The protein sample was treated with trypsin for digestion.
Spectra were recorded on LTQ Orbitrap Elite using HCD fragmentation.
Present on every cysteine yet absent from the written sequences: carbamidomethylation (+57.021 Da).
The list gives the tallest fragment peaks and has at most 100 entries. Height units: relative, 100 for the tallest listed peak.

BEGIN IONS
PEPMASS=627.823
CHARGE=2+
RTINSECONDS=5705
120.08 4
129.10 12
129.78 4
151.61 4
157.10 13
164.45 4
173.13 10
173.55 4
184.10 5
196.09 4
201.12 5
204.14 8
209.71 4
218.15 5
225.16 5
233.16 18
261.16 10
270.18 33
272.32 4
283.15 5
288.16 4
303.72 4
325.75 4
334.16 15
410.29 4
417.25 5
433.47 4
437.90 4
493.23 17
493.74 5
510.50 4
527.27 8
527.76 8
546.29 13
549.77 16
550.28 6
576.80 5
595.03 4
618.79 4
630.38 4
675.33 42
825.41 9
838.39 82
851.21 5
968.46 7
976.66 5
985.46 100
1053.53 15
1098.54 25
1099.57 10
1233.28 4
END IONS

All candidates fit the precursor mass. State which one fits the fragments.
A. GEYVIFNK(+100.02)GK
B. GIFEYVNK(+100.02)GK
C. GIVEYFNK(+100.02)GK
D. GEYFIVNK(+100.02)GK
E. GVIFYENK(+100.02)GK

Answer: E
Matched b and y ion counts: 2 for A, 2 for B, 5 for C, 2 for D and 11 for E.

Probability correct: 0.95
Peak annotations:
Imm-F 120.08
a2 129.10
b2 157.10
y2 204.14
int IF-28 233.16
int IF 261.16
b3 270.18
b4 417.25
y7^2+ 493.23
y4 546.29
y8^2+ 549.77
y5 675.33
y6 838.39
y7 985.46
y8 1098.54